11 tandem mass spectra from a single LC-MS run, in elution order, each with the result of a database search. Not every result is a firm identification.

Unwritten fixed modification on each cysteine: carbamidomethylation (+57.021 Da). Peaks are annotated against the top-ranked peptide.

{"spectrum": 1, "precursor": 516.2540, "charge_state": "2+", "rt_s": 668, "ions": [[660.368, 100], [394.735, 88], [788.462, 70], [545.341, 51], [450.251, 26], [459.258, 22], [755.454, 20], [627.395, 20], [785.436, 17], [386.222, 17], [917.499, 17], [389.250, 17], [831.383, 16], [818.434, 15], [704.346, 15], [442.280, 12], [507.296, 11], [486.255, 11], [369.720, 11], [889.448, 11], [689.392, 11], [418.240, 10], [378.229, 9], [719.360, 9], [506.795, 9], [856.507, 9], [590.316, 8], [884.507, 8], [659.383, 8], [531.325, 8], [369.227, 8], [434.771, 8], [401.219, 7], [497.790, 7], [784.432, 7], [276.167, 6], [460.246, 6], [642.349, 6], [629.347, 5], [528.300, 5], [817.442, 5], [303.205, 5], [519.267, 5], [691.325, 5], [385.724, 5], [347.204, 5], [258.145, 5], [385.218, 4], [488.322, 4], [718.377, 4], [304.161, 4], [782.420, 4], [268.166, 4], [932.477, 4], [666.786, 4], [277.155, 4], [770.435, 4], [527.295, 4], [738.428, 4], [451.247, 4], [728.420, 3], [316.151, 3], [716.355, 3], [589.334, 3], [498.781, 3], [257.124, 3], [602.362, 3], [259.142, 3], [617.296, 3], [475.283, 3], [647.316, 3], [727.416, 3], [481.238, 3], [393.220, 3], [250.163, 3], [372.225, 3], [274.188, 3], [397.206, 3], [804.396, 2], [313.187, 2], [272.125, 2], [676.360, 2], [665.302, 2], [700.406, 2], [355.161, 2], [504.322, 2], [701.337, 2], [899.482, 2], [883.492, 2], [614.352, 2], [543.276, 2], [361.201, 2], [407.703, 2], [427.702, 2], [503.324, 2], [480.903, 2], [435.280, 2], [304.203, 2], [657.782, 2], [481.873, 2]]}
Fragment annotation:
y2 304.16
b3 316.15
b4-H2O 397.21
y6 716.36
y7 831.38
Peptide call: TVDVTPDER - good, 90%
Chemical formula: C42H70N12O18
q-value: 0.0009
Probable second peptide in the scan: LEKDGVLTR, charge 2, m/z 515.80; its peaks: y2 276.17, y3 389.25, b4 486.26, y4 488.32, b5 543.28, y5 545.34, b6 642.35, y6 660.37, y7 788.46, y8 917.50

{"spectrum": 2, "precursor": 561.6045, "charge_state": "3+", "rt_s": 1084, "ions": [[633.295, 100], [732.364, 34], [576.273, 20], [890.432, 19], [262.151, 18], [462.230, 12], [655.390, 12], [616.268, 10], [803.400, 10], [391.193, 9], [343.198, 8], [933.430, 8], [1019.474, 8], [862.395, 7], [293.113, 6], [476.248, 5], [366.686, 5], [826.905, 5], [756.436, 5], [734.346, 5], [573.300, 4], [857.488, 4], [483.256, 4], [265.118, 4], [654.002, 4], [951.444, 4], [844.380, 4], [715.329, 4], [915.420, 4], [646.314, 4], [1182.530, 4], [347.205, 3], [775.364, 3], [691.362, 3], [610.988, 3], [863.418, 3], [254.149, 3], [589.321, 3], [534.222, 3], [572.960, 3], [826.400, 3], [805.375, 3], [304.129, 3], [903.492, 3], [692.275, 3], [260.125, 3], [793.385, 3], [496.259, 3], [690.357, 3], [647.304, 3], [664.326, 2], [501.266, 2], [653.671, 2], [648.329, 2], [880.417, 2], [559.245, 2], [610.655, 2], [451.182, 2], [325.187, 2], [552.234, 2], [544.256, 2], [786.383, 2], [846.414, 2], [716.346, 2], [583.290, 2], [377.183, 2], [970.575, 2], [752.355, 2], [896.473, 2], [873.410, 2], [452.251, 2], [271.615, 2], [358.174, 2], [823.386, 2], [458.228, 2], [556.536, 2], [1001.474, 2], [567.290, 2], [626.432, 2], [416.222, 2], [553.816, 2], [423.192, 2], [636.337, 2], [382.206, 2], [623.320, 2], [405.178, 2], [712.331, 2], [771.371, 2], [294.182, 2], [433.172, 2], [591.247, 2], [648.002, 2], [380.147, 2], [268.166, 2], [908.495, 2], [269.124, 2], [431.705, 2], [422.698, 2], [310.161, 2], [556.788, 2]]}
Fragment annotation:
y7-NH3^2 358.17
y7^2 366.69
y6-NH3 559.25
y6 576.27
b7 646.31
y7-NH3 715.33
y7 732.36
b8-H2O 775.36
b8 793.39
b9-H2O 846.41
y9-NH3 873.41
y9 890.43
b10-H2O 933.43
b10 951.44
y10-H2O 1019.47
Peptide call: ATEGTSVFASRDEAGGK - fair, 75%; alternatively anything else - speculative, 25%

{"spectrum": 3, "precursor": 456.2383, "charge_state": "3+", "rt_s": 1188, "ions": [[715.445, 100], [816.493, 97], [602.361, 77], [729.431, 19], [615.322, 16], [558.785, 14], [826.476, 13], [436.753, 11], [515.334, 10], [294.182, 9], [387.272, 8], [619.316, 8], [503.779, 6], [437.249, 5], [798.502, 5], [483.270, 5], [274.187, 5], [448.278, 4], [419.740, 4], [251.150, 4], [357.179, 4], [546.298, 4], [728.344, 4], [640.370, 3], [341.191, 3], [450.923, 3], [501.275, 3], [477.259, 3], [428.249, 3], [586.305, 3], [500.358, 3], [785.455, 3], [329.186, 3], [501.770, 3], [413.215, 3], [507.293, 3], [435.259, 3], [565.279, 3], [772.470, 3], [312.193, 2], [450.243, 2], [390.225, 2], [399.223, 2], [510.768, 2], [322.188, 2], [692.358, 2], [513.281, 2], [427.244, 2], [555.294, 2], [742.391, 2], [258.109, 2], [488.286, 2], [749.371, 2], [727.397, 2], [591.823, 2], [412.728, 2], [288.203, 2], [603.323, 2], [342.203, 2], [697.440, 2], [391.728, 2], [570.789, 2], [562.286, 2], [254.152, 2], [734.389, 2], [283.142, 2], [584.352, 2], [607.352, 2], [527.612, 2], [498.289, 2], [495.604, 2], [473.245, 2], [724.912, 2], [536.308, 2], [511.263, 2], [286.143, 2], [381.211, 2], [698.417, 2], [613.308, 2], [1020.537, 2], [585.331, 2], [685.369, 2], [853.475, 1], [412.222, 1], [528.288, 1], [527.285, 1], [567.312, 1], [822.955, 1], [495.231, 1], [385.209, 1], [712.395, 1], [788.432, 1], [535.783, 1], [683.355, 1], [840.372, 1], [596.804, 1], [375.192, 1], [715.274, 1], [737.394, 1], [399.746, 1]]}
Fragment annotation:
b2 251.15
y7^2 436.75
parent-H2O^3 450.24
y4 488.29
y8^2 501.28
y9^2 558.79
b10^2 596.80
y10^2 615.32
y6-NH3 742.39
Peptide call: HIDEIRDALER - good, 90%
Chemical formula: C57H95N19O20
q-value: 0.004

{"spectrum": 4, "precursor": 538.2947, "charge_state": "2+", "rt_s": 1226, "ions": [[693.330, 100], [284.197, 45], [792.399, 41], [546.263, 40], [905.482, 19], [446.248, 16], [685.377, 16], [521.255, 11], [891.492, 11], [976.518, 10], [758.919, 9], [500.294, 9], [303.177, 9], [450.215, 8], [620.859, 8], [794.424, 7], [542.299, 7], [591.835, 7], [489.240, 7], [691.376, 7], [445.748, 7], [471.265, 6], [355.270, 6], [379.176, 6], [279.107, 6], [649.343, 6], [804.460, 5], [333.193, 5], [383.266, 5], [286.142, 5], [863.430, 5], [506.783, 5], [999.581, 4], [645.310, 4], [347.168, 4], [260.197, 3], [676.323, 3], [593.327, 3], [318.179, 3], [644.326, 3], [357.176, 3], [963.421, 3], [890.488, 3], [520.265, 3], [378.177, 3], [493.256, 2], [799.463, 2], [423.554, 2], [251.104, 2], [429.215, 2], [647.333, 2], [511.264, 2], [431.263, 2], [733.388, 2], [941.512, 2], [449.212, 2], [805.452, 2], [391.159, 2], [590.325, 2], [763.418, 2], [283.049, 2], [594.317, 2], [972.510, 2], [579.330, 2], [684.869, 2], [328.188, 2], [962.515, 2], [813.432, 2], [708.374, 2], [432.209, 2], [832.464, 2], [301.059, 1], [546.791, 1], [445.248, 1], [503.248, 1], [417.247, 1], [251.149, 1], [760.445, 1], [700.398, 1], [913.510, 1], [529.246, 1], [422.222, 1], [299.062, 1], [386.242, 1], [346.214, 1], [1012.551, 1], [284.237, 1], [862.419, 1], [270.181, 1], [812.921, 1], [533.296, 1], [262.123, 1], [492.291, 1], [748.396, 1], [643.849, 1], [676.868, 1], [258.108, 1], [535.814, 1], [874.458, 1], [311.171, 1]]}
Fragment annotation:
int. EQ 258.11
b3 284.20
y2 303.18
y6^2 347.17
a4 355.27
b4 383.27
int. FGGE 391.16
int. LVFG 417.25
int. ALVF 431.26
y4 489.24
y5 546.26
y6 693.33
y7 792.40
y8 905.48
y9 976.52
Peptide call: VALVFGGEQR - good, 90%
Chemical formula: C48H78N14O14
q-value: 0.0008

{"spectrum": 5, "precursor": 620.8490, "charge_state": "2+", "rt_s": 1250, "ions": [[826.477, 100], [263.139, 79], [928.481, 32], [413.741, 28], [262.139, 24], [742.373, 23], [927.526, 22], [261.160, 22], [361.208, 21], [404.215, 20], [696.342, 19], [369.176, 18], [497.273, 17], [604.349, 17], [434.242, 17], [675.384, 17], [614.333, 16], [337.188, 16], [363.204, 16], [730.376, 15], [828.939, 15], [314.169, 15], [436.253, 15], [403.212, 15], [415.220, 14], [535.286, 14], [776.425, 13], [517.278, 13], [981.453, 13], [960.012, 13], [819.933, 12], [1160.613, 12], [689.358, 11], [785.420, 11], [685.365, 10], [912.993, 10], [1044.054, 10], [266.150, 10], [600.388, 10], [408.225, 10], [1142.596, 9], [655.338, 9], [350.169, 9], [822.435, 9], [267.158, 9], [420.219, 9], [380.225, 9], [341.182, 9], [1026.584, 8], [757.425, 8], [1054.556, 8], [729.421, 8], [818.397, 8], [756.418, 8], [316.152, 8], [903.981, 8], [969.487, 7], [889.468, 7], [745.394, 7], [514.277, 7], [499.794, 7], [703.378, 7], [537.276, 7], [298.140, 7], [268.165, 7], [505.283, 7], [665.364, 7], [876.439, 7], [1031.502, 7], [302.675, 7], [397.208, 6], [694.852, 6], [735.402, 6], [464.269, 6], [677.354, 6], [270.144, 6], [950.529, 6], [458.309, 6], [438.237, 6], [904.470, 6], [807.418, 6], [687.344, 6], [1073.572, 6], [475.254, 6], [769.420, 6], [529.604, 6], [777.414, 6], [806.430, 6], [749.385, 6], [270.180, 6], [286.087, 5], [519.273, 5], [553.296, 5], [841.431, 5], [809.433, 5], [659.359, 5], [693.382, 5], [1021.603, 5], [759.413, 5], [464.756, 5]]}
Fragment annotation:
b3 314.17
b4-H2O 397.21
y8^2 413.74
b4 415.22
y4 458.31
y9^2 464.27
y10-NH3^2 505.28
y6 600.39
y7 729.42
y8 826.48
y9 927.53
y10 1026.58
Peptide call: VDVTPEAAAVIR - firm, 99%
Chemical formula: C54H93N15O18
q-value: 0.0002

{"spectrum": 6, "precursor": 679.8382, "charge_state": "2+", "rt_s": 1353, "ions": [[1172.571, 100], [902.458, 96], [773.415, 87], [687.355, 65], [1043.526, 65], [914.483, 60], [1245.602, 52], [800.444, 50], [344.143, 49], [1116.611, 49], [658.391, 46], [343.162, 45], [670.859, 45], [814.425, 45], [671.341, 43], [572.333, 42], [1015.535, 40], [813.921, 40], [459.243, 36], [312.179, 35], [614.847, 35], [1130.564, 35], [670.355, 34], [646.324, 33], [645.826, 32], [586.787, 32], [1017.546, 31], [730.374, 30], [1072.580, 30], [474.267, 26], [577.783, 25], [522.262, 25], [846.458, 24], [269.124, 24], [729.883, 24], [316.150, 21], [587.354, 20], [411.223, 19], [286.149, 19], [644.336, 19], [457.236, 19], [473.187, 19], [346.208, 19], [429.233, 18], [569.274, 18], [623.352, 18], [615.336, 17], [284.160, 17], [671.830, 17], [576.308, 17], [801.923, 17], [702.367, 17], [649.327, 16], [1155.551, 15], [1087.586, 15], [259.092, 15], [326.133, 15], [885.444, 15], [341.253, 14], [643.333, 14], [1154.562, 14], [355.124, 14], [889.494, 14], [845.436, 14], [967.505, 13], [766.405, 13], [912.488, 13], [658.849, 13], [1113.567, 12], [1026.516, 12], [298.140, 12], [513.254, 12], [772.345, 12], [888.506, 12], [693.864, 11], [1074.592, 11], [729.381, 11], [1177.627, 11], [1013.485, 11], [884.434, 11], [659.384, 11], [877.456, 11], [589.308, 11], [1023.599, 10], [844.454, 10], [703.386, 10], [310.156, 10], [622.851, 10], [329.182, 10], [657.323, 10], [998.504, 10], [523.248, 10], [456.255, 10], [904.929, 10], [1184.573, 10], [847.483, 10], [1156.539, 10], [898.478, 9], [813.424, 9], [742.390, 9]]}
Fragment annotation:
b3-H2O 298.14
y2 312.18
b3 316.15
y3 459.24
y8-H2O^2 513.25
y8^2 522.26
y4 572.33
y9-H2O^2 577.78
y9^2 586.79
y5 687.36
y6 800.44
y7 914.48
y8-NH3 1026.52
y8 1043.53
y9-H2O 1154.56
y9-NH3 1155.55
y9 1172.57
b10 1184.57
Peptide call: SVEENLDLFHR - firm, 99%
Chemical formula: C59H91N17O20
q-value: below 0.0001
Probable second peptide in the scan: LNDLEDALQQAK, charge 2, m/z 679.35; its peaks: b3 343.16, y3 346.21, y4 474.27, y5 587.35, y6 658.39, y7 773.42, b8 884.43, y8 902.46, y9 1015.54, y10 1130.56

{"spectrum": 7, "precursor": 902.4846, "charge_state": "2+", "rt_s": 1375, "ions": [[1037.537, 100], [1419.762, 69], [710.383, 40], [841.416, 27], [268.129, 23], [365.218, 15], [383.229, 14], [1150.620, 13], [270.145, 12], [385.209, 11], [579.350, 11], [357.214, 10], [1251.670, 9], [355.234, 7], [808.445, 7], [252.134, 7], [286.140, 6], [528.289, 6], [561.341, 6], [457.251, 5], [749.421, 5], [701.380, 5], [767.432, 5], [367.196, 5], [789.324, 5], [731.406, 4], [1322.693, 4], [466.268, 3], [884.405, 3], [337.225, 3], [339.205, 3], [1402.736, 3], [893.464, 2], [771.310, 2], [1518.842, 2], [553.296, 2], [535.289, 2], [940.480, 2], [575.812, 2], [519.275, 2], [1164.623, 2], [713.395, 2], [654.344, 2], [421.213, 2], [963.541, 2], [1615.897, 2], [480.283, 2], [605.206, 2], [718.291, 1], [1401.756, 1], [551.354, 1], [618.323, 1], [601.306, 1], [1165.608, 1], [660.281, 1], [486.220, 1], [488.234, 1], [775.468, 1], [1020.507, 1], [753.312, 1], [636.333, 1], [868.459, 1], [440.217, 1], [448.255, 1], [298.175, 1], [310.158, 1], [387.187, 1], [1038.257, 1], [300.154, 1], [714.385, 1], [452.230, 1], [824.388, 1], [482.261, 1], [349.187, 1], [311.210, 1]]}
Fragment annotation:
int. PAT-H2O 252.13
b3-H2O 268.13
int. PAT 270.15
b3 286.14
int. TPV 298.18
a4 357.21
int. PVPA 365.22
b4-H2O 367.20
int. PATL 383.23
b4 385.21
y4 457.25
int. PVPAT 466.27
int. PATLP 480.28
b5 482.26
y10^2 519.28
y5 528.29
b6-H2O 535.29
b6 553.30
y11^2 575.81
int. PVPATL 579.35
b7-H2O 636.33
b7 654.34
y14-H2O^2 701.38
y14^2 710.38
b8-H2O 749.42
b8 767.43
y16^2 808.45
y8-NH3 824.39
y8 841.42
y9 940.48
b10 963.54
y10-NH3 1020.51
y10 1037.54
y11 1150.62
y12 1251.67
y13 1322.69
y14-H2O 1401.76
y14-NH3 1402.74
y14 1419.76
y15 1518.84
y16 1615.90
Peptide call: STPVPATLPVPSEAPANR - firm, 99%
Chemical formula: C79H130N22O26
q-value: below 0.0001

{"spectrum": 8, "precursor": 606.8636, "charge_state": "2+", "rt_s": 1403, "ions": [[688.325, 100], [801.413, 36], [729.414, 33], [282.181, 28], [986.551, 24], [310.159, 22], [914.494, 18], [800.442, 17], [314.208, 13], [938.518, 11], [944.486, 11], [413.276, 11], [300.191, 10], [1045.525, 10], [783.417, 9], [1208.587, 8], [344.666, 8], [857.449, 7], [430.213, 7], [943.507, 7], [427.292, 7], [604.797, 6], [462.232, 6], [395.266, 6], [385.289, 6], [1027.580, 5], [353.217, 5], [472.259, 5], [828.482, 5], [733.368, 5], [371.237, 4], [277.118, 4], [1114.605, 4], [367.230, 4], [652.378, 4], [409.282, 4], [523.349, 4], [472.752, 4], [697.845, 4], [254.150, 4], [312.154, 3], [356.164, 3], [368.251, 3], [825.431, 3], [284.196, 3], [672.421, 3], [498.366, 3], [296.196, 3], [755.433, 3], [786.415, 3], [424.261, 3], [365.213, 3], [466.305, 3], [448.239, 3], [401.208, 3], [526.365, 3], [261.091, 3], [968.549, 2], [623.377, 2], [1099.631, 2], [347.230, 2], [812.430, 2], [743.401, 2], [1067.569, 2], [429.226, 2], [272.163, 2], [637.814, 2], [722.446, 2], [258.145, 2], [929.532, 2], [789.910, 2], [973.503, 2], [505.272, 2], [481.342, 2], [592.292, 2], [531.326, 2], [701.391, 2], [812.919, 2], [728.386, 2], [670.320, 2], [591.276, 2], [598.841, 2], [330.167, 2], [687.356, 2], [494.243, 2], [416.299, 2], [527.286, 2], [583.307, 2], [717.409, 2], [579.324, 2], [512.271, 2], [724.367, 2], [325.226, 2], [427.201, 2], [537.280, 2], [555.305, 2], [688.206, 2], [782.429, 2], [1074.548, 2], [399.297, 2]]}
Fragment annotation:
b3 284.20
y3-NH3 330.17
y7^2 365.21
b4-H2O 367.23
y4 448.24
b5-H2O 466.31
y7 729.41
y8 828.48
y9 929.53
y10-H2O 968.55
y10 986.55
y11 1099.63
Peptide call: LLGTVPALTEAK - good, 90%
Chemical formula: C55H97N13O17
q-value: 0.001
Probable second peptide in the scan: GLALASVYTSGGPDDLKR, charge 3, m/z 607.32; its peaks: y3 416.30, y4 531.33, y6 743.40, y8 857.45, y10 1045.53, y11 1208.59

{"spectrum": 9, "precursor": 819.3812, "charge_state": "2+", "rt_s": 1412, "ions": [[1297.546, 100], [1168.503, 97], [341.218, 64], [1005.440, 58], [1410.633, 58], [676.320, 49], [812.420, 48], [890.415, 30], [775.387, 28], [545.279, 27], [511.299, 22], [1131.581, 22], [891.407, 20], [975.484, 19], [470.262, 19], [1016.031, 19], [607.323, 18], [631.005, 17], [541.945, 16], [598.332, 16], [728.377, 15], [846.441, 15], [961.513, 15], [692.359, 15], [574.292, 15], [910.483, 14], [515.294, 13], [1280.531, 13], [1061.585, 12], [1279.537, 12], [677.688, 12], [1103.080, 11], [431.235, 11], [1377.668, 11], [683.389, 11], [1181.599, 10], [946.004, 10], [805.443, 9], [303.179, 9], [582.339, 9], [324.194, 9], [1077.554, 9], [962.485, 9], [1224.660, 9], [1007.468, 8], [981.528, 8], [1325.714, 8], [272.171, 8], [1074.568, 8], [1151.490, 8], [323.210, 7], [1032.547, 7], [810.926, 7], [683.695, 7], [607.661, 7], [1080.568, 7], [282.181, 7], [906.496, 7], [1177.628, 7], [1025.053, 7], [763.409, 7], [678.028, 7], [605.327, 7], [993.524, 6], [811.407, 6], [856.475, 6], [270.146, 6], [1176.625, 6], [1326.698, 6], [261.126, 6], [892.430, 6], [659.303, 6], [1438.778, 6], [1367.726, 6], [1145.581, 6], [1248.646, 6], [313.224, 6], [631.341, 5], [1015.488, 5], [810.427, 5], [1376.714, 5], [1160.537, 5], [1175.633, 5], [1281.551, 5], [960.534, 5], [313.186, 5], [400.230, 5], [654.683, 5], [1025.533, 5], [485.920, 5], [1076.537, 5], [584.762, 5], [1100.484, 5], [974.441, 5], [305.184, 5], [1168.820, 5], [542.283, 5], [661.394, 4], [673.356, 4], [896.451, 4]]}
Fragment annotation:
y2 303.18
a3 313.22
b3-H2O 323.21
b3-NH3 324.19
b3 341.22
y3 431.24
b4 470.26
y4 545.28
y9^2 584.76
y5 676.32
y6 775.39
y7 890.42
y8 1005.44
y9-NH3 1151.49
y9 1168.50
y10-H2O 1279.54
y10-NH3 1280.53
y10 1297.55
y11 1410.63
Peptide call: NLLEYDDVMNQQR - firm, 99%
Chemical formula: C68H108N20O25S
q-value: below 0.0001
Probable second peptide in the scan: MSGDLSSNVTVSVTSSTISSNVASK, charge 3, m/z 820.07; its peaks: y3 305.18, y6 605.33, y7 692.36, y8 805.44, y9 906.50, y10 993.52, y12 1181.60

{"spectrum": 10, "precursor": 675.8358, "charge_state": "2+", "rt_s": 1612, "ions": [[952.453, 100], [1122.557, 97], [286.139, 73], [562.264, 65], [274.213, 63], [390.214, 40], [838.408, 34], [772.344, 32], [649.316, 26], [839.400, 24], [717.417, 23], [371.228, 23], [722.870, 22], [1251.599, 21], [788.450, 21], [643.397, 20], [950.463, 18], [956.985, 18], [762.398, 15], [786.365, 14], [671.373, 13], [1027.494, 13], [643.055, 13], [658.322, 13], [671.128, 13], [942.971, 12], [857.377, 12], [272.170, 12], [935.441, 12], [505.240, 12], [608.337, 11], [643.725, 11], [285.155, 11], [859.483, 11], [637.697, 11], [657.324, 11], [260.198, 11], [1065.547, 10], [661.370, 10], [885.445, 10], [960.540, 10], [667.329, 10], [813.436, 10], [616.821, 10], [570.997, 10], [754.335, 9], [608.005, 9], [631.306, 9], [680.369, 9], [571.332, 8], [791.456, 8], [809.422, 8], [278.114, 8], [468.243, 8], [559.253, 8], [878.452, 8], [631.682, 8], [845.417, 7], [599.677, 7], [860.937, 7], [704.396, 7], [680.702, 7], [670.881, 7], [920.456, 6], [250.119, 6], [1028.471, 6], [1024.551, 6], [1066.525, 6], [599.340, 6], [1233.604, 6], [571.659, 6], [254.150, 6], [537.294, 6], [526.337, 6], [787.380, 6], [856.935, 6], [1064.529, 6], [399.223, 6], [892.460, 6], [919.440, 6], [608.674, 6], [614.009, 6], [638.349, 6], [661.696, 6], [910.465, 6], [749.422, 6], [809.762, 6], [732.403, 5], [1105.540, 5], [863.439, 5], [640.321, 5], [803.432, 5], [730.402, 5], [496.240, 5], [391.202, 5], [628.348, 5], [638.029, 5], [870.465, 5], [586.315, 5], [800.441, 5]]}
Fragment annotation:
int. GIN 285.16
b3 286.14
a4 371.23
y3 390.21
b4 399.22
b5-NH3 496.24
y4 505.24
y5 562.26
b6-H2O 658.32
parent-NH3^2 667.33
y7 838.41
y8 952.45
y10-NH3 1105.54
y10 1122.56
y11 1251.60
Peptide call: VEGINYLGDWGK - firm, 99%
Chemical formula: C62H91N15O19
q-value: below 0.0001

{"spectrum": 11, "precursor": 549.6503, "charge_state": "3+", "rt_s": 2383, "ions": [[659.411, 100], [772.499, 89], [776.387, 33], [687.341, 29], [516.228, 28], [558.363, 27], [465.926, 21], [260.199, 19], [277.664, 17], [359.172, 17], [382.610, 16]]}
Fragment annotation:
y2 260.20
y5 558.36
y6 659.41
b6-H2O 687.34
y7 772.50
b7 776.39
Peptide call: FLTDVEAVLTQAVIK - good, 90%
Chemical formula: C76H127N17O23
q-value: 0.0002

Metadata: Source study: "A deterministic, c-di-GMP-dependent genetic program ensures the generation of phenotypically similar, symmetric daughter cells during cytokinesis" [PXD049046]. Species: Myxococcus xanthus. Cells with biotin 100 µM and cephalexin 35 µg/ml for 4 h; RIPA lysis, streptavidin bead enrichment, on-bead trypsin digest, C18 desalting; nanoLC C18 40 min gradient, Orbitrap Exploris 480, data-dependent acquisition. Experimental condition: material: cells; treatment: biotin 100 µM and cephalexin 35 µg/ml; time: 4 h; medium: 1% CTT liquid medium; extract: streptavidin enrichment of biotinylated proteins, on-bead tryptic digest. Digestion protease: trypsin. Setup: Orbitrap Exploris 480, HCD.